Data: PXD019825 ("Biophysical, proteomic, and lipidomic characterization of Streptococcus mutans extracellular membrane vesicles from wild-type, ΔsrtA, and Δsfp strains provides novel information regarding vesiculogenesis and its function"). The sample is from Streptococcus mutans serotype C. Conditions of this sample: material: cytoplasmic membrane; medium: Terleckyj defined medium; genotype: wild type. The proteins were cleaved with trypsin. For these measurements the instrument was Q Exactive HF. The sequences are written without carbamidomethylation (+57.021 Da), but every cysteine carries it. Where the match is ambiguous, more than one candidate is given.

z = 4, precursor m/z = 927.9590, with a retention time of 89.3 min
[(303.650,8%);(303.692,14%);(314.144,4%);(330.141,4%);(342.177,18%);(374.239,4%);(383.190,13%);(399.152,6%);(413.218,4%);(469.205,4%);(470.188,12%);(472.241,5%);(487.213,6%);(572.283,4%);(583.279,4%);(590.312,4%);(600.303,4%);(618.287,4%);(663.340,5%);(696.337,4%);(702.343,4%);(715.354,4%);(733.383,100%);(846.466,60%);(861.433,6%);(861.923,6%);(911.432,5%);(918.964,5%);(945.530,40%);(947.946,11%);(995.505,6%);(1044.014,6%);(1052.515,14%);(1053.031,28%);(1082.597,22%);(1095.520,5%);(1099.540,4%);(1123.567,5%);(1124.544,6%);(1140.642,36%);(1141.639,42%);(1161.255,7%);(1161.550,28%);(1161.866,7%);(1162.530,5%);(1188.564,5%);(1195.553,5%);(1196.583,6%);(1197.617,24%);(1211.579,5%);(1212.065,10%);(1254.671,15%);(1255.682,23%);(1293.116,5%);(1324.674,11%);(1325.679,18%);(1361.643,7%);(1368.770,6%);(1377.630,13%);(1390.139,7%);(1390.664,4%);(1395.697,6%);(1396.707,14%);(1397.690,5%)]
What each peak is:
y7: 733.383
y8: 846.466
y9: 945.530
y10: 1082.597
y11: 1197.617
y13: 1325.679
y13++: 663.340
y14: 1396.707
y16++: 861.923
y18++: 947.946
y20++: 1053.031
y20+++: 702.343
y23++: 1211.579
y24++: 1293.116
y25++: 1361.643
y26++: 1390.139
y31+++: 1099.540
b3: 342.177
b4: 413.218
y11-H2O++: 590.312
y19-H2O++: 995.505
y20-H2O++: 1044.014
b23-H2O++: 1212.065
internal QNA: 314.144
internal NAGS: 330.141
internal PIGD: 383.190
internal PTTAT: 472.241
Peptide matches:
#1 VQNAGSIFLGHYTSEPIGDYYAGAN[+0.9840]HVLPTTATSR - 0.90
Chemical formula: C165H246N44O54
Precursor error: +5.7 ppm
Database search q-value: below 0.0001
From protein: Histidinol dehydrogenase (hisD, Q8DTQ7)
Observed mass: 3707.807 Da
Residues whose order the peaks leave open: V1-N3, G5-L9, T13-E15, P16-I17, G18-D19, G23-A24, P29-R35